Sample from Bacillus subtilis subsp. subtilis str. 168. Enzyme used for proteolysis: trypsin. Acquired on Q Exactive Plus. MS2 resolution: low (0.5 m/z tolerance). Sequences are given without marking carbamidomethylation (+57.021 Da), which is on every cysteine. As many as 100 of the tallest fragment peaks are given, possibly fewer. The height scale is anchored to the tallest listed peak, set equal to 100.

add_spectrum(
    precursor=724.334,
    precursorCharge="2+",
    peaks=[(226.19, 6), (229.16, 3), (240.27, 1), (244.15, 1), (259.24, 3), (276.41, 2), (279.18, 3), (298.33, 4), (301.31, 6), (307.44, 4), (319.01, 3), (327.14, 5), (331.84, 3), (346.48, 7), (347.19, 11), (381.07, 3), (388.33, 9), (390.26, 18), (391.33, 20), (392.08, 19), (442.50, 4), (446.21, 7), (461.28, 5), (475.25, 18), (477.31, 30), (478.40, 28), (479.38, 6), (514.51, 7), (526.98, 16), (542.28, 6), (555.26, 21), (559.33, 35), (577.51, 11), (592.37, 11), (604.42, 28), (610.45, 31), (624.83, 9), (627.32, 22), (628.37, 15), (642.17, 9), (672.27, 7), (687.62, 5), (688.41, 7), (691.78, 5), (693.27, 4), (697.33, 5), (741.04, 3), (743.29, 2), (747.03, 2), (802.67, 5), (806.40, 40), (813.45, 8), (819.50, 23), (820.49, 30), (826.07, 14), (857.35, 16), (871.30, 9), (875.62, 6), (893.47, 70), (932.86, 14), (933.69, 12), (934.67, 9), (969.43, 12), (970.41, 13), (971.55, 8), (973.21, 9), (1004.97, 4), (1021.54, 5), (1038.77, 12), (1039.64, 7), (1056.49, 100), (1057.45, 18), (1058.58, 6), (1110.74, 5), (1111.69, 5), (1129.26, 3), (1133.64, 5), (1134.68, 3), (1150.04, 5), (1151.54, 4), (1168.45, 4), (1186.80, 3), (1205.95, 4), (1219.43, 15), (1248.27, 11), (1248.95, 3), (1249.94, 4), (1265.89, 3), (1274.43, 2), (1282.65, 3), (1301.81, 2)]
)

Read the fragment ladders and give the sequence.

The precursor is at m/z 724.334, its charge is 2+, and its neutral mass is 1446.653 Da.

The y series is read from the C-terminus and starts from water plus a proton (19.018):
y2 244.15: +225.13 = tentatively K/Q + P, order unknown
y3 301.31: +57.16 = G
y4 388.33: +87.02 = S
y5 475.25: +86.92 = S
y6 604.42: +129.17 = E
y8 806.40: +201.98 = tentatively A + M, or D + S, or T + T, order unknown
y9 893.47: +87.07 = S
y10 1056.49: +163.02 = Y
y11 1219.43: +162.94 = Y
What remains between the final y ion and the whole peptide (MH+)? 228.23 = tentatively D + L/I, or E + V, or M + P, or N + N, order unknown

The b ions, taken from the N-terminus, build up from a proton (1.007):
b2 229.16: +228.15 = tentatively D + L/I, or E + V, or M + P, or N + N, order unknown
b4 555.26: +326.10 = a gap consistent with Y + Y
b5 642.17: +86.91 = S
b6 743.29: +101.12 = T

Given the precursor mass, the b ion at 743.29 and the y ion at 604.42 break bonds that are 100.96 apart: T

Reading, N- to C-terminus: (228.15 Da)YYSTTESSG(225.13 Da) (unresolved stretches are given as masses).

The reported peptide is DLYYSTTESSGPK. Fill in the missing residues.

- DL: calculated 228.111, observed 228.15
- PK: calculated 225.148, observed 225.13
Calculated mass 1446.651 Da; observed 1446.653 Da.

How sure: 99%
Identified fragments: y2-H2O 226.19, b2 229.16, y2 244.15, y3 301.31, y4 388.33, y5 475.25, b4 555.26, y6 604.42, y11++ 610.45, b5 642.17, y7-NH3 688.41, b6 743.29, y8 806.40, y9 893.47, y10 1056.49, y10 isotope 1057.45, y11 1219.43